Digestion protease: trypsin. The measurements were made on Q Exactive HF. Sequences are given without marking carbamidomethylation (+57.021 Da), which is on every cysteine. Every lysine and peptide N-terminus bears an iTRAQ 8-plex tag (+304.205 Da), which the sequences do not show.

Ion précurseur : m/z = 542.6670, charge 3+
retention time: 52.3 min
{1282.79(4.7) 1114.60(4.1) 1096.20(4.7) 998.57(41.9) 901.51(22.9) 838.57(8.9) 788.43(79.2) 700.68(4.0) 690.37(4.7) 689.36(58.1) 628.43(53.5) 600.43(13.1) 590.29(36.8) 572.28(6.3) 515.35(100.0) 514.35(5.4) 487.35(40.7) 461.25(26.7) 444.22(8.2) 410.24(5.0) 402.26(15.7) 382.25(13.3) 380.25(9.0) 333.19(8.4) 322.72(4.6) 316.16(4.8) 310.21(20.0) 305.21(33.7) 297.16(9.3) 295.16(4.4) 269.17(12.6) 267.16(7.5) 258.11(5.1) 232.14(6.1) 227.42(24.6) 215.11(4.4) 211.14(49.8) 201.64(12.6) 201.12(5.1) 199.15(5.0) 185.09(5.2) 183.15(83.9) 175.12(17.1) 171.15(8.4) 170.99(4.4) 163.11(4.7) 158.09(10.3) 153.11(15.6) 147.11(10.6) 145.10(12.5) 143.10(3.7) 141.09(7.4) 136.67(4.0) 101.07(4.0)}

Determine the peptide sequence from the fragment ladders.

The precursor at m/z 542.6670 with charge 3+ has a neutral mass of 1624.979 Da.

y ions: C-terminus first, starting mass water plus a proton (19.018):
y1 175.12: +156.10 = R
y2 232.14: +57.02 = G
y3 333.19: +101.05 = T
y4 461.25: +128.06 = Q
y5 590.29: +129.04 = E
y6 689.36: +99.07 = V
y7 788.43: +99.07 = V
y8 901.51: +113.08 = L/I
y9 998.57: +97.06 = P
Last y ion to MH+: 627.42 = an unresolved gap

b ladder, read from the N-terminal end, beginning with a proton (1.007):
b1 402.26: +401.25 = P with the terminal +304.21
b2 515.35: +113.09 = L/I
b3 628.43: +113.08 = L/I
b5 838.57: +210.14 = tentatively L/I + P, order unknown

The peptide comes out as PLIPIVVEQTGR, calculated mass 1624.982 Da. Caveat: nothing in these steps tells L from I.

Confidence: confident
Matched peaks:
imm Q: 101.07
y1-NH3: 158.09
int VV-CO: 171.15
y1: 175.12
int IP-CO: 183.15
int VV: 199.15
int IP: 211.14
y2-NH3: 215.11
y2: 232.14
int EQ: 258.11
int PIV: 310.21
y3-NH3: 316.16
y3: 333.19
b1: 402.26
y4-NH3: 444.22
y4: 461.25
a2: 487.35
b2: 515.35
y5-H2O: 572.28
y5: 590.29
a3: 600.43
b3: 628.43
y6: 689.36
y7: 788.43
b5: 838.57
y8: 901.51
y9: 998.57